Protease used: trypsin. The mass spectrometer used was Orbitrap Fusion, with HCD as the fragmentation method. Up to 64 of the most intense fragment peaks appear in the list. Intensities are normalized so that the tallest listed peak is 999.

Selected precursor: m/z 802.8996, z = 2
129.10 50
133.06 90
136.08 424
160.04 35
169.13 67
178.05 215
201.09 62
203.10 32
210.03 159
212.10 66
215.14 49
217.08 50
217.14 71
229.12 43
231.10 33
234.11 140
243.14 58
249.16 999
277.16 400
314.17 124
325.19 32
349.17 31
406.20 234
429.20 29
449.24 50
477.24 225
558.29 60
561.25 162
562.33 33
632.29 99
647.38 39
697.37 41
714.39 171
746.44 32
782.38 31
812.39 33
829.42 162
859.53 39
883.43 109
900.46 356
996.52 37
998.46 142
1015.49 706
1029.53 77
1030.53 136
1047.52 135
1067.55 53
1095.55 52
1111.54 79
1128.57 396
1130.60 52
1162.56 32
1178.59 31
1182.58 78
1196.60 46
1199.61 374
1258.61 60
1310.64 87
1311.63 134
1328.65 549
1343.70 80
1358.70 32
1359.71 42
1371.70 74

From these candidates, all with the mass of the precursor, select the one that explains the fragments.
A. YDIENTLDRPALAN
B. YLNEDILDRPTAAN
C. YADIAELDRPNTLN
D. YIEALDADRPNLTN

YIEALDADRPNLTN (D). b and y ions matched: 1 for A, 3 for B, 6 for C and 16 for D.

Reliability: secure
Fragment matches:
y1 133.06
y2 234.11
y5 558.29
y6 714.39
y7 829.42
y8 900.46
y9 1015.49
y10 1128.57
y11 1199.61
y12 1328.65
b2 277.16
b3 406.20
b4 477.24
b9 1047.52
b11 1258.61
b12 1371.70
y2-NH3 217.08
y6-NH3 697.37
y7-NH3 812.39
y8-NH3 883.43
y9-NH3 998.46
y10-NH3 1111.54
y11-NH3 1182.58
y12-H2O 1310.64
y12-NH3 1311.63
a2 249.16
a4 449.24
a12 1343.70
int EA 201.09
int PN 212.10
int LT 215.14
int LD 229.12
int IE 243.14
int IEA 314.17
int PNL 325.19
int EALD 429.20
imm. Y 136.08